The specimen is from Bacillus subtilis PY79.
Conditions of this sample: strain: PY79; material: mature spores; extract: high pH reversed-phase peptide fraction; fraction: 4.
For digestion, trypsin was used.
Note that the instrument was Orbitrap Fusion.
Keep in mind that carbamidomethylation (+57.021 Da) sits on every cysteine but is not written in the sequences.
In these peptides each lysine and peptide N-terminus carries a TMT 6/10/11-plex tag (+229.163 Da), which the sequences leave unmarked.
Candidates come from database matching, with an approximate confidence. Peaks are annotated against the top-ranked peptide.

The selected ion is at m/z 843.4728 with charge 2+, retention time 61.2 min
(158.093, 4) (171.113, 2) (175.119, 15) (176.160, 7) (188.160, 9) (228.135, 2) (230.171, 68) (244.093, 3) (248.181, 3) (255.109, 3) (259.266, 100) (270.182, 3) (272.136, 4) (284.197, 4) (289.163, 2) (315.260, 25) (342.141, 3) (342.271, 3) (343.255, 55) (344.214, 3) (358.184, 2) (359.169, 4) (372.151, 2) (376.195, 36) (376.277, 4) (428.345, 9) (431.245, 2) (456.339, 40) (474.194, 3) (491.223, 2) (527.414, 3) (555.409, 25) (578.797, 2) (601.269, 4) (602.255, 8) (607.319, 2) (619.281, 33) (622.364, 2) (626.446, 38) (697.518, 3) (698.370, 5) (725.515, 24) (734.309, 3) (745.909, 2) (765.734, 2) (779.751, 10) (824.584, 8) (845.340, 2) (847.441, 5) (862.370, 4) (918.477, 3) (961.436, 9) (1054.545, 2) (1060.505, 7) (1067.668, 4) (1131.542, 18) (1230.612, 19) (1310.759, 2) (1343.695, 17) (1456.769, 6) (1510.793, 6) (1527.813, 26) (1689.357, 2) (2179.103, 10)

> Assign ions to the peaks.
y_1-NH3 (158.093), internal-VA (171.113), y_1 (175.119), internal-VQ (228.135), cleaved tag (230.171), internal-QD (244.093), internal-VAV (270.182), y_2-NH3 (272.136), internal-IVA (284.197), y_2 (289.163), a_1 (315.260), b_1 (343.255), y_3-H2O (358.184), y_3-NH3 (359.169), internal-QDQ (372.151), y_3 (376.195), a_2 (428.345), b_2 (456.339), y_4-NH3 (474.194), y_4 (491.223), a_3 (527.414), b_3 (555.409), y_5-H2O (601.269), y_5-NH3 (602.255), y_5 (619.281), b_4 (626.446), a_5 (697.518), b_5 (725.515), y_6 (734.309), b_6 (824.584), y_7-NH3 (845.340), y_7 (862.370), y_8 (961.436), y_9 (1060.505), b_8 (1067.668), y_10 (1131.542), y_11 (1230.612), b_10 (1310.759), y_12 (1343.695)

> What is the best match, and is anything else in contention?
1. LIVAVVQDQDSNR (99%)

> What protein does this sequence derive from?
Cyclic di-AMP receptor A (darA, P37538), residues 3 to 15.

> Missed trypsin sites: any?
No.

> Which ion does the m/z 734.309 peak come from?
Peak m/z 734.309 -> y_6: the last 6 residues (DQDSNR), charge 1+.